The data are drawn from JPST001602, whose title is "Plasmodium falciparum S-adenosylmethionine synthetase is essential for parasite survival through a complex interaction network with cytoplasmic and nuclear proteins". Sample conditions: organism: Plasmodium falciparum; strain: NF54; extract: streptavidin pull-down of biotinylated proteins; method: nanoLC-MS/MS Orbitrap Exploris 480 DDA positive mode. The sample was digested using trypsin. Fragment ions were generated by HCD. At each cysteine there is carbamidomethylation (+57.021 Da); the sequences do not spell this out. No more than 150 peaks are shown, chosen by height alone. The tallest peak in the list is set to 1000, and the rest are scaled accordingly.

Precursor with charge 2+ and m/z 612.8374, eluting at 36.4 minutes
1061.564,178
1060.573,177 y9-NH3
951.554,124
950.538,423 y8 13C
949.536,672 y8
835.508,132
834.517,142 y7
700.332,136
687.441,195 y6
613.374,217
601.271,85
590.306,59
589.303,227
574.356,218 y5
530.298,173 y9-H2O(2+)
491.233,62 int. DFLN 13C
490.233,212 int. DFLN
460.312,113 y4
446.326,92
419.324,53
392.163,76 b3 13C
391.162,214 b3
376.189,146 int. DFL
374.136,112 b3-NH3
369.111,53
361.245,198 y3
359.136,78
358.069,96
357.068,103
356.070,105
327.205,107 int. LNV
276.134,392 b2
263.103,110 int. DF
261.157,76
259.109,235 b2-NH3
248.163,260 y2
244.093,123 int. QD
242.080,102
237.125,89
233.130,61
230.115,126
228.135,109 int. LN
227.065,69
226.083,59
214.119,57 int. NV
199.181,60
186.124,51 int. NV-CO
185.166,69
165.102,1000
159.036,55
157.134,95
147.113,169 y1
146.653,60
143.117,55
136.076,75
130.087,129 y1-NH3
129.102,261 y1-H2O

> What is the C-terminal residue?
K, lysine.

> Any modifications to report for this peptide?
No, there is none to report.

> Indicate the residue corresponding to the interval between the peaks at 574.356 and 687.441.
The residue matching the gap of 113.085 is leucine or isoleucine (L/I), residue mass 113.084.

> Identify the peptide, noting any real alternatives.
FQDFLNVITK
Confidence: 99%
Alternatives: none found